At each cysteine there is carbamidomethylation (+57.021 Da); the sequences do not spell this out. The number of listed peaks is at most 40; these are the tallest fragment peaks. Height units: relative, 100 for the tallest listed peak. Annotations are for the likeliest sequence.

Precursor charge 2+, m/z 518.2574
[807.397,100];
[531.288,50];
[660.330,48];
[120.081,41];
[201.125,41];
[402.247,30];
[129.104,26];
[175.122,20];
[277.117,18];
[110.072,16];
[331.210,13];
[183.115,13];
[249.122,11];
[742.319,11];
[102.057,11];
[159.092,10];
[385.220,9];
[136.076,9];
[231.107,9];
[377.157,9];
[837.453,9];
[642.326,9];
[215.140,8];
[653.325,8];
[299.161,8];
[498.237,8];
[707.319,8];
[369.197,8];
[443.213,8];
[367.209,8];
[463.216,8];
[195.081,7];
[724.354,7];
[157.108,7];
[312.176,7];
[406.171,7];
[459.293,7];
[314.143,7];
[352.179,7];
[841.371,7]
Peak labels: 175.12 (y1), 331.21 (y3), 402.25 (y4), 531.29 (y5), 660.33 (y6), 807.40 (y7), 157.11 (y1-H2O), 385.22 (y4-NH3), 642.33 (y6-H2O), 102.06 (a1), 201.13 (a2), 249.12 (internal FE-CO), 277.12 (internal FE), 120.08 (immonium F)
Candidates, best first:
  EVFEEAGVR	0.99
PTMs: none; Monoisotopic mass: 1034.5033 Da; Mass error: -2.9 ppm; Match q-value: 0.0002; Protein match: diphosphoinositol-polyphosphate diphosphatase (NUDT11, G1TGZ5); Measured neutral mass: 1034.500 Da; Order not fixed by the main ion series: E1-V2, G7-V8

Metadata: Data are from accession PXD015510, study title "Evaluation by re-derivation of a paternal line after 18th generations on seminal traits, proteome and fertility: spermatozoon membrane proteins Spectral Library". Sample from Oryctolagus cuniculus cuniculus. Sample details: strain: paternal line R; material: spermatozoa. The digestion used trypsin. Spectra from TripleTOF 5600.